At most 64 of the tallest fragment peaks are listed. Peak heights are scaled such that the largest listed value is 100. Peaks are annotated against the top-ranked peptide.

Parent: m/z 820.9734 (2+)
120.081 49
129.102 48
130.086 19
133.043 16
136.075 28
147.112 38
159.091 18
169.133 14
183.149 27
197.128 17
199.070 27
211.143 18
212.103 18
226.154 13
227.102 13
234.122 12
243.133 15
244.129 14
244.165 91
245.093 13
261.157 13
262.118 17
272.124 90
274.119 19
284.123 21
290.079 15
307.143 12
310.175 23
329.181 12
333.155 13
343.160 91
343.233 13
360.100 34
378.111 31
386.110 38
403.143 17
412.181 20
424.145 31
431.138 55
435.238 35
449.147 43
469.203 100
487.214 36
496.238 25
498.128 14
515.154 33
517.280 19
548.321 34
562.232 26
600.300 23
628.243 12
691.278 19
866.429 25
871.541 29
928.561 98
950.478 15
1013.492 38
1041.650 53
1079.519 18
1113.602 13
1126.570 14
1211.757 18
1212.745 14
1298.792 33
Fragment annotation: y1 (147.112), y3 (435.238), y4 (548.321), y7 (871.541), y8 (928.561), y9 (1041.650), y11 (1211.757), y12 (1298.792), b2 (272.124), b3 (343.160), b5 (487.214), b6 (600.300), y1-H2O (129.102), y1-NH3 (130.086), b4-H2O (412.181), b5-H2O (469.203), a2 (244.129), internal IASG (329.181), imm. C(cam) (133.043)
Best hit: (+43.01)-DIASGLIGPLIIC(+57.02)KK
Confidence in the match: secure
PTMs: carbamylation on the N-terminus and carbamidomethylation on C13 | Molecular formula: C73H129N19O21S | Share of listed intensity explained: 43% | Protein match: Ceruloplasmin (CP, P00450) | Protein's organism: Homo sapiens | Measured neutral mass: 1639.932 Da | Order not shown by the fragments: D1-I2, P9-I11, C13-K14

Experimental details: The sample is from Homo sapiens. Sample conditions: material: urine; clinical group: healthy; extract: protein fraction (ultrafiltration retentate, digested); fraction: fraction 3-5; method: LC-MS/MS, Q Exactive. Spectra were acquired by HCD fragmentation.